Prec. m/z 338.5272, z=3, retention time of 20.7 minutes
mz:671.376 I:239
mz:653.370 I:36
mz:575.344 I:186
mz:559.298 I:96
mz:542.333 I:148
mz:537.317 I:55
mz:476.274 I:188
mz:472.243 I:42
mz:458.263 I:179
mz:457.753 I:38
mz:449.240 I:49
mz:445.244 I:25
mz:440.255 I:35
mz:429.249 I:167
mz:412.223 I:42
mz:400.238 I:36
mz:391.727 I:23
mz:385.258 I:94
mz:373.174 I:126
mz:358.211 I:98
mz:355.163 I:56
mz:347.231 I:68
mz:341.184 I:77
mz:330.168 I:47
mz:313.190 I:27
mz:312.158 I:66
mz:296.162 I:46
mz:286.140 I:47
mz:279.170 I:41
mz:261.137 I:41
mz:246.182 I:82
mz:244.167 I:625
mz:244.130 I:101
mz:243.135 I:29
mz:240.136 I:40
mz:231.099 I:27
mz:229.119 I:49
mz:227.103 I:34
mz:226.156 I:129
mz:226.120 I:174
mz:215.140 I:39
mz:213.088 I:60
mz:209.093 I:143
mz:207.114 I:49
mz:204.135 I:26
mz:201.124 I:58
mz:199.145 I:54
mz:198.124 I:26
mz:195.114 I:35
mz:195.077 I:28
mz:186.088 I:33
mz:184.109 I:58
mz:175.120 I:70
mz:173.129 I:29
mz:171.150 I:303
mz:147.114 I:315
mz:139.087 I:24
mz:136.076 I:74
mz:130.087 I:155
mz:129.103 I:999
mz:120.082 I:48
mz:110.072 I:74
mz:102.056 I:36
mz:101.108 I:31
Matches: {"VDKEIANPK": "99%"}
Formula: C44H76N12O15
Calculated mass: 1012.5553 Da
Share of listed intensity explained: 54%
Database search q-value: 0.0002
Protein: ATP synthase subunit 4 (ATP4, Q59ZE0)
Taxon: Candida albicans
Precursor neutral mass: 1012.560 Da
Residues the ladder does not order: none
Interpreted peaks: 147.114 y1 | 244.167 y2 | 358.211 y3 | 429.249 y4 | 542.333 y5 | 671.376 y6 | 400.238 y7++ | 457.753 y8++ | 472.243 b4 | 129.103 y1-H2O | 130.087 y1-NH3 | 226.156 y2-H2O | 341.184 y3-NH3 | 412.223 y4-NH3 | 653.370 y6-H2O | 391.727 y7-NH3++ | 449.240 y8-NH3++ | 355.163 int(DKE-H2O) | 373.174 int(DKE) | 101.108 imm. K | 102.056 imm. E

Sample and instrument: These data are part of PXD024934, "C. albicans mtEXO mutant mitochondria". Sample species: Candida albicans. Cleaved with trypsin. Instrument = LTQ Orbitrap Elite; fragmentation = HCD.